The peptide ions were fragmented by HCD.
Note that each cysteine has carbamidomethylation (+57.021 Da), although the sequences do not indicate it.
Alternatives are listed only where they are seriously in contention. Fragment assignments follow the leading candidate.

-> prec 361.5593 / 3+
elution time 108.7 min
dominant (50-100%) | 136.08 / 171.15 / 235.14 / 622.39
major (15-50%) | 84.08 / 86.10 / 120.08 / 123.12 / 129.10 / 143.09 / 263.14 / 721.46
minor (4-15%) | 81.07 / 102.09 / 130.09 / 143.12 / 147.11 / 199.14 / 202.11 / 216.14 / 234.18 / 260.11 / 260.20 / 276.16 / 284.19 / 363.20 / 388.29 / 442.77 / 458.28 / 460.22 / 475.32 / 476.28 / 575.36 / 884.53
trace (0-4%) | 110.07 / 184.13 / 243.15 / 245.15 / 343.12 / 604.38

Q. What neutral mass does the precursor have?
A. 1081.656 Da, found by subtracting 1.00728 from the m/z and multiplying the difference by 3.

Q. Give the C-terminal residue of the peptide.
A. The residue is lysine (K).

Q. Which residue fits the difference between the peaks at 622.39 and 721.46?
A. Between the peaks lies a gap of 99.07, matching valine (V), for which the residue mass is 99.07.

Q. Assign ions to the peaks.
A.
147.11  y1 +K
260.20  y2 +L
388.29  y3 +K
475.32  y4 +S
622.39  y5 +F
721.46  y6 +V
884.53  y7 +Y
442.77  y7++
199.14  b2 +VV
129.10  y1-H2O
130.09  y1-NH3
604.38  y5-H2O
171.15  a2
216.14  int(SK)
235.14  int(VY-CO)
263.14  int(VY)
363.20  int(FSK)
84.08  K-NH3 immonium
86.10  L/I immonium
120.08  F immonium
136.08  Y immonium

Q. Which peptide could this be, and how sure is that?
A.
  VVYVFSKLK, probability 99%

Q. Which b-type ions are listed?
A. b2.